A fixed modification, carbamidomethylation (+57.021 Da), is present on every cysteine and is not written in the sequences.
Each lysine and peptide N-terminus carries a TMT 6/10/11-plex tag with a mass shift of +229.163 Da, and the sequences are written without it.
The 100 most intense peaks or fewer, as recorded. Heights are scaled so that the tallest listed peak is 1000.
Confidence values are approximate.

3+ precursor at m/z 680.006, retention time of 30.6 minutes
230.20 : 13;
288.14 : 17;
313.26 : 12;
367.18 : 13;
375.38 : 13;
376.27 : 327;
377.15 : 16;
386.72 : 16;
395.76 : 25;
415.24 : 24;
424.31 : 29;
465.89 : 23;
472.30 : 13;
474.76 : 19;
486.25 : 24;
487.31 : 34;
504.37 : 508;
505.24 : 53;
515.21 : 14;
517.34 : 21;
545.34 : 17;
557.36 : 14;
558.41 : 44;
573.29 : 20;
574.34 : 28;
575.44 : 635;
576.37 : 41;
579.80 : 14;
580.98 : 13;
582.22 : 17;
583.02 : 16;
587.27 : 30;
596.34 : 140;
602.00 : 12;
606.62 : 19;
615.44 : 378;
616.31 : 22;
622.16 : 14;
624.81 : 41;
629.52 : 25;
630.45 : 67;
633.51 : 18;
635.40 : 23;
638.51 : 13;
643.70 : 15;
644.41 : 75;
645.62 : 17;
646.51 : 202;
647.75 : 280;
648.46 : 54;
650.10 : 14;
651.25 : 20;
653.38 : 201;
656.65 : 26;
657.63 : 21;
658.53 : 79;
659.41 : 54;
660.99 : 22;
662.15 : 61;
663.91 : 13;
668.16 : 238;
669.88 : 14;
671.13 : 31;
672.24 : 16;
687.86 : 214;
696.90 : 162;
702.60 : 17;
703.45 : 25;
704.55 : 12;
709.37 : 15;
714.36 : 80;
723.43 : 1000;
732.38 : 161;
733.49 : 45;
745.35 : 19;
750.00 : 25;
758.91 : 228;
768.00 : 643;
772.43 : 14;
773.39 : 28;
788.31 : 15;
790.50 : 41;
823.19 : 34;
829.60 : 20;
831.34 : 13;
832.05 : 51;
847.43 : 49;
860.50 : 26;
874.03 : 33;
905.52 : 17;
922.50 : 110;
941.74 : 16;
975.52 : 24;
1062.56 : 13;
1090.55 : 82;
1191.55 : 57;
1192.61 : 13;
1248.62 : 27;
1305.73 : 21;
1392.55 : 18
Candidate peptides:
#1 SAEIDS(+27.99)DDTGGSAAQK, favoured
#2 S(+27.99)AEIDSDDTGGSAAQK, outside chance
Too few site-determining ions to place the modification firmly.
Measured neutral mass: 2036.996 Da
Ions assigned, taking the likeliest candidate: 723.43 is b13-H2O++ | 768.00 is b14++ | 575.44 is y3 | 504.37 is y2 | 376.27 is y1 | 647.75 is y11++ | 758.91 is b14-H2O++ | 687.86 is b12-H2O++ | 646.51 is y4 | 653.38 is b11++ | 696.90 is b12++ | 732.38 is b13++ | 596.34 is b9++ | 1090.55 is b8 | 644.41 is b11-H2O++ | 630.45 is b4 | 1191.55 is b9 | 505.24 is y2 isotope | 832.05 is b15++ | 847.43 is y7 | 558.41 is y3-NH3 | 576.37 is y3 isotope | 790.50 is y6 | 624.81 is b10++ | 587.27 is b9-H2O++ | 424.31 is y7++ | 1248.62 is b10 | 860.50 is b6 | 629.52 is y4-NH3 | 395.76 is y6++ | 975.52 is b7 | 1305.73 is b11 | 517.34 is b3 | 829.60 is y7-H2O | 377.15 is y1 isotope | 1192.61 is b9 isotope

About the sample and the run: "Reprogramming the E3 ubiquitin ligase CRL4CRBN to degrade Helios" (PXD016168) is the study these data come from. The analysed material came from Homo sapiens. Sample conditions: run type: fraction series; strain: Jurkat; material: cells; health: T-cell acute lymphoblastic leukemia cell line; time: 4 hours; tmt channels: vehicle (DMSO) x3, ALV1 1 µM, ALV2 1 µM; fraction: 11. Enzyme: trypsin. The instrument in this experiment was Orbitrap Fusion Lumos; ions were fragmented by CID. Fragment m/z values are accurate only to about 0.5.